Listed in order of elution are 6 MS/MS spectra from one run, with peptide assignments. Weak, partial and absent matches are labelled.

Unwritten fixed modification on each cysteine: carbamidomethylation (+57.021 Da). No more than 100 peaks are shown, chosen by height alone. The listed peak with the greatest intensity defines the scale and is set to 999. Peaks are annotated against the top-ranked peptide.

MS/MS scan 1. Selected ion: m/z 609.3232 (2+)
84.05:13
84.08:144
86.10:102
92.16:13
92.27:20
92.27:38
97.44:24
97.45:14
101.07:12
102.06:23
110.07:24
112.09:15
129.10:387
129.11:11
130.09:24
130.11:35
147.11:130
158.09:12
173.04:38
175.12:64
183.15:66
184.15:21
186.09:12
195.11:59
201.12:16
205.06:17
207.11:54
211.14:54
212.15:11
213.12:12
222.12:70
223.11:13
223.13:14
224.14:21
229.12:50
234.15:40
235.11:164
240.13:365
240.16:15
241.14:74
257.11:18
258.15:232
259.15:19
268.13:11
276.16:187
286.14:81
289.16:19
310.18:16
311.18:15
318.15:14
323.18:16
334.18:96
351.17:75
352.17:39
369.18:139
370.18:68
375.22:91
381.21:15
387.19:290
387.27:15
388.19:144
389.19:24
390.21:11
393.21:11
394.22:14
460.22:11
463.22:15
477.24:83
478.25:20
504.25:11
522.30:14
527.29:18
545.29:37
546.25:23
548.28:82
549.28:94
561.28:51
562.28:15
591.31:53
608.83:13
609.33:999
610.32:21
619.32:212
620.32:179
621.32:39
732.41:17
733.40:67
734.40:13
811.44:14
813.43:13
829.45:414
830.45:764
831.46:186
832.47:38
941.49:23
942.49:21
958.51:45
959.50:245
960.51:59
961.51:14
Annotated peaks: nothing assigned
First choice: unassigned

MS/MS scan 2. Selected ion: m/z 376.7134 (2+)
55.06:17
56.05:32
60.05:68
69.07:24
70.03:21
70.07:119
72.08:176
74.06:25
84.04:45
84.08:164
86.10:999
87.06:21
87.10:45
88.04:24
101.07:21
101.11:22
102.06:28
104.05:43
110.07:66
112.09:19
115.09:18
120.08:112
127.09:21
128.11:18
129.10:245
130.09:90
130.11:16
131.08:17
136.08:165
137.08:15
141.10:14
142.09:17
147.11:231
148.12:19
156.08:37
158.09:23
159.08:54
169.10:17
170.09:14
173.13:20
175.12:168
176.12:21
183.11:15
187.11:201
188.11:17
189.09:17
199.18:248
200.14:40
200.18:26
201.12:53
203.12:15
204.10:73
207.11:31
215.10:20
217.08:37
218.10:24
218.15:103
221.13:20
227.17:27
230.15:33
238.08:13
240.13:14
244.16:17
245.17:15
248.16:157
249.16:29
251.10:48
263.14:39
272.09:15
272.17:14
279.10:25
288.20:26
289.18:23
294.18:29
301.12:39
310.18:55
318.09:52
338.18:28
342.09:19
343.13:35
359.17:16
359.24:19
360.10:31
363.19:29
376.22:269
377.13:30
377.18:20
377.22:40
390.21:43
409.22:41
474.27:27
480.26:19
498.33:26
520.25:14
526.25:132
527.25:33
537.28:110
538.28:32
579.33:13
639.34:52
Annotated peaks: nothing assigned
First choice: not identified

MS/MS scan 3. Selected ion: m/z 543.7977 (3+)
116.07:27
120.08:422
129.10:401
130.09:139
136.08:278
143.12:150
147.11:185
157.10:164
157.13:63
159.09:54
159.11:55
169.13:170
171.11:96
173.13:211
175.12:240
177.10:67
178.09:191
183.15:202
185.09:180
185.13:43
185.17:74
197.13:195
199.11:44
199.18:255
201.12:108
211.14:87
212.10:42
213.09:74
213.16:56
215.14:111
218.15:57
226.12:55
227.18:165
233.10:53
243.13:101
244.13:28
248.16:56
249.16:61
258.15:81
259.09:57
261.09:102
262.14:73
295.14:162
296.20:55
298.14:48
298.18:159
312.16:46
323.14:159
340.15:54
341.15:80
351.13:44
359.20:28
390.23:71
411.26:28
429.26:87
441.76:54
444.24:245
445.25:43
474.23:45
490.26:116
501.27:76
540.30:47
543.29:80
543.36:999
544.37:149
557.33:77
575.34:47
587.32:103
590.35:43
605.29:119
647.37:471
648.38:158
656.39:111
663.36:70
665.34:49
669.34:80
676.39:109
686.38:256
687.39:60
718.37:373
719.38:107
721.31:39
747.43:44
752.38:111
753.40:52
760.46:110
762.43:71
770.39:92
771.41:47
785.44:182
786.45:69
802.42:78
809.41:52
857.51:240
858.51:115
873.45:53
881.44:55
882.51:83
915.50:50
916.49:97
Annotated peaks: nothing assigned
First choice: no peptide assigned

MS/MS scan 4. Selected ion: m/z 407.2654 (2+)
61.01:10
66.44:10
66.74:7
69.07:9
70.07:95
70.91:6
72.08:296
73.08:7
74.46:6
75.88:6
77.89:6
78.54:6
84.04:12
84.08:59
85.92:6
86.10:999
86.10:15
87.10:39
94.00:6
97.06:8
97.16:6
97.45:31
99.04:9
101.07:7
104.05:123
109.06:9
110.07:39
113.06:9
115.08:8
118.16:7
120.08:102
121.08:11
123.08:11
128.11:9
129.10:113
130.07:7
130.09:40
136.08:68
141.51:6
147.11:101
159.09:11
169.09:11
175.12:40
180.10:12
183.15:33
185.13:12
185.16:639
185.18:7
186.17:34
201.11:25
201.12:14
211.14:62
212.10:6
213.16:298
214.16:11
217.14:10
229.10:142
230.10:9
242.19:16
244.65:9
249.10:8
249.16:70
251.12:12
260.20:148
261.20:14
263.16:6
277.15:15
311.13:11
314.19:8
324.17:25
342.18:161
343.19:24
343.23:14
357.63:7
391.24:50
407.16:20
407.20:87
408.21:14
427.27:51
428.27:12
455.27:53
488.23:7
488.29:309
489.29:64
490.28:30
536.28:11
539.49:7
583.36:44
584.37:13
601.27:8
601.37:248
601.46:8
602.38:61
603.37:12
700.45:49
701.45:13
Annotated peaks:
70.07  P immonium
72.08  V immonium
73.08  V immonium M+1
84.08  K-NH3 immonium
86.10  L/I immonium
87.10  L/I immonium M+1
104.05  M immonium
129.10  y1-H2O
130.09  y1-NH3
147.11  y1
183.15  internal LP-CO
185.16  a2
186.17  a2 M+1
201.11  internal PM-CO
211.14  internal LP
213.16  b2
214.16  b2 M+1
229.10  internal PM
230.10  internal PM M+1
242.19  y2-H2O
244.65  y4^2
260.20  y2
261.20  y2 M+1
342.18  internal LPM
343.19  internal LPM M+1
391.24  y3
455.27  internal LPMI
488.29  y4
489.29  y4 M+1
601.37  y5
602.38  y5 M+1
700.45  y6
701.45  y6 M+1
First choice: LVLPMIK
Estimated confidence: 95%

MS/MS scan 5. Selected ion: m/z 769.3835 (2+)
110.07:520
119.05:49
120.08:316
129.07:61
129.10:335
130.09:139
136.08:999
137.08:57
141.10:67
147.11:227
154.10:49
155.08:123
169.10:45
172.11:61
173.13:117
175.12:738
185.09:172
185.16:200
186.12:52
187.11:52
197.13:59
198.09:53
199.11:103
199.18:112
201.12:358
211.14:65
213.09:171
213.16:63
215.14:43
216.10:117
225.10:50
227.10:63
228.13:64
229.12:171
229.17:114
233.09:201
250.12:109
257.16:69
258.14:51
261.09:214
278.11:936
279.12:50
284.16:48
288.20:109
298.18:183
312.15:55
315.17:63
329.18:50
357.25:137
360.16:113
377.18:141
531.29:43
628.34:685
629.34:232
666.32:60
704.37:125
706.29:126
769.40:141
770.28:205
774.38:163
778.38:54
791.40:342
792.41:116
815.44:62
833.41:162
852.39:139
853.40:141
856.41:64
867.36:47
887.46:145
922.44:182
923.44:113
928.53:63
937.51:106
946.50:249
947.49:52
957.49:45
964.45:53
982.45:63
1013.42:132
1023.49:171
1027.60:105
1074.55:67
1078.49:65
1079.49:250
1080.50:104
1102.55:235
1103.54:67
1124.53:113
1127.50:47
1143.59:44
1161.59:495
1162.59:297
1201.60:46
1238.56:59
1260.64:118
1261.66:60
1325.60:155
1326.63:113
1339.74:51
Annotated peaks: nothing assigned
First choice: no confident match

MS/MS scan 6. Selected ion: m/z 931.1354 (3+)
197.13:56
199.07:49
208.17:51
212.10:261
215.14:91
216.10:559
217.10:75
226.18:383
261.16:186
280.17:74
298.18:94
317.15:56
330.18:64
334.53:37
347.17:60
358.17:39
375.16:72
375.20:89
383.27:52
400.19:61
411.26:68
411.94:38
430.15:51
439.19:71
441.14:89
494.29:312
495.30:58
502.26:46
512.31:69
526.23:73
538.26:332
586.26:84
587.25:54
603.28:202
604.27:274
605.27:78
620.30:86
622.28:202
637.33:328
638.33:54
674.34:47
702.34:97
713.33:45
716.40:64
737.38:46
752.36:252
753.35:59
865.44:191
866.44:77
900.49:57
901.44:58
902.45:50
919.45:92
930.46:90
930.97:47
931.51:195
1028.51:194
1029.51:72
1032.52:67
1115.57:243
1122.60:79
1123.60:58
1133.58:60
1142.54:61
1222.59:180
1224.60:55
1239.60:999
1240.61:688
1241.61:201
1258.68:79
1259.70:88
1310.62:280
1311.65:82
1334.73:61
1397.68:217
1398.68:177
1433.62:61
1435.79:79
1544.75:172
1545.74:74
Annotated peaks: nothing assigned
First choice: unassigned

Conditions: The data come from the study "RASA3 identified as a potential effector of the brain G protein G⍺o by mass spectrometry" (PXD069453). The sample under study is from Mus musculus. The study asks whether activated Gαo directly binds effector proteins in the brain. Gαo complexes were immunopurified from mouse brain lysates pretreated with GDP or GTPγS, with control IgG immunoprecipitations as negative controls, in triplicate, and analysed by LC-MS/MS to find proteins enriched with active Gαo. Protease used: trypsin. The instrument in this experiment was Q Exactive Plus; ions were fragmented by HCD.